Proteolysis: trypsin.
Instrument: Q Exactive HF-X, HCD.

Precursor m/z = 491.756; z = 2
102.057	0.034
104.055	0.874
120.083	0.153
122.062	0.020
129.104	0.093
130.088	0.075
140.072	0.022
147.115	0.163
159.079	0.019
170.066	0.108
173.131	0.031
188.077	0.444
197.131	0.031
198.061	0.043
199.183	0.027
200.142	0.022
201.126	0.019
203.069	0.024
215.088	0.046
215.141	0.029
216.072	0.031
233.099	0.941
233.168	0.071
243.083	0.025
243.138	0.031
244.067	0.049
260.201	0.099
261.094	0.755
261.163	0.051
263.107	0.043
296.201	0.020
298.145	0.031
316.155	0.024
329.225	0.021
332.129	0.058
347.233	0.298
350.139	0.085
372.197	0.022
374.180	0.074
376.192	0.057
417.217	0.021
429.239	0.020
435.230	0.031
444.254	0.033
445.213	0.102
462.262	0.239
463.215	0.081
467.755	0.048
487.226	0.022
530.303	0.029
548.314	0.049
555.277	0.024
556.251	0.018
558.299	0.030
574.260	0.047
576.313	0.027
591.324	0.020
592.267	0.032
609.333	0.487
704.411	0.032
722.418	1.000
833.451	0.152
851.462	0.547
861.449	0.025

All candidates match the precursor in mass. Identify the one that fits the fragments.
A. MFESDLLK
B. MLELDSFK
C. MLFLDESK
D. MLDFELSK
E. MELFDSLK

It's E: MELFDSLK. Count the b and y ions that match: 3 for A, 4 for B, 2 for C, 3 for D and 9 for E.

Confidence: firm, 99%
Fragment ions: 722.42 (y(6)), 233.10 (a(2)), 104.06 (imm M), 261.09 (b(2)), 851.46 (y(7)), 609.33 (y(5)), 347.23 (y(3)), 462.26 (y(4)), 147.12 (y(1)), 120.08 (imm F), 833.45 (y(7)-H2O), 260.20 (y(2)), 129.10 (y(1)-H2O), 350.14 (FDS internal), 130.09 (y(1)-NH3), 374.18 (b(3)), 233.17 (LF-CO internal), 332.13 (FDS-H2O internal), 376.19 (LFD internal), 261.16 (LF internal), 263.11 (FD internal), 102.06 (imm E), 444.25 (y(4)-H2O), 704.41 (y(6)-H2O), 243.14 (EL internal), 298.15 (DSL-H2O internal), 173.13 (SL-CO internal), 215.14 (EL-CO internal), 243.08 (b(2)-H2O), 203.07 (DS internal), 316.16 (DSL internal), 329.23 (y(3)-H2O), 591.32 (y(5)-H2O), 201.13 (SL internal)